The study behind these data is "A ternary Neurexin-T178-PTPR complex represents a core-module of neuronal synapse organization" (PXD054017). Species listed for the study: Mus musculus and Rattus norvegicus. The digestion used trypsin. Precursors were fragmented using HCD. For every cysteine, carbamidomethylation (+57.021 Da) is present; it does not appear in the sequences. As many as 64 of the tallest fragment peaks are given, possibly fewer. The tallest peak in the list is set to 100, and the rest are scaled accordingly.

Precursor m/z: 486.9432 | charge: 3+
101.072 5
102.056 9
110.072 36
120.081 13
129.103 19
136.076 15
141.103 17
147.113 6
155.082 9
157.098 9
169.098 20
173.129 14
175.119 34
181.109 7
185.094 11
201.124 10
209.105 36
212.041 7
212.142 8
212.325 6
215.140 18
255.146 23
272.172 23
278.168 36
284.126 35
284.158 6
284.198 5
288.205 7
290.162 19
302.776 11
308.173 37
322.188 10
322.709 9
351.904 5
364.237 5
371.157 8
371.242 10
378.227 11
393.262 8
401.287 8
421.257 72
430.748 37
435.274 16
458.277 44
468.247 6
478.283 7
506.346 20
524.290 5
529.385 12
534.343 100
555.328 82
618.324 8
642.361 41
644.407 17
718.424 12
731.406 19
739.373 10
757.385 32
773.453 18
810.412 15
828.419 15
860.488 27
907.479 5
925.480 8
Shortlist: {"HAVLLPADSPSVPR": 0.99}
Modifications: none
Formula: C65H107N19O19
Theoretical neutral mass: 1457.7991 Da
Cleavages seen: 12 of 13
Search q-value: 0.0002
From protein: Semaphorin-4A (Sema4a, A6J676)
Residues: 308-321
Species: Rattus norvegicus
Fragment annotation: [(110.072, "immonium H"), (141.103, "int. PA-CO"), (157.098, "int. SP-CO"), (169.098, "int. PA"), (175.119, "y1"), (181.109, "a2"), (185.094, "int. SP"), (209.105, "b2"), (255.146, "y2-NH3"), (272.172, "y2"), (278.168, "y5++"), (284.126, "int. PAD"), (284.198, "int. AVL"), (290.162, "b3-H2O"), (308.173, "b3"), (371.157, "int. PADS"), (371.242, "y3"), (393.262, "a4"), (421.257, "b4"), (458.277, "y4"), (506.346, "a5"), (534.343, "b5"), (555.328, "y5"), (642.361, "y6"), (739.373, "y7-H2O"), (757.385, "y7"), (810.412, "y8-H2O"), (828.419, "y8"), (907.479, "y9-H2O"), (925.480, "y9")]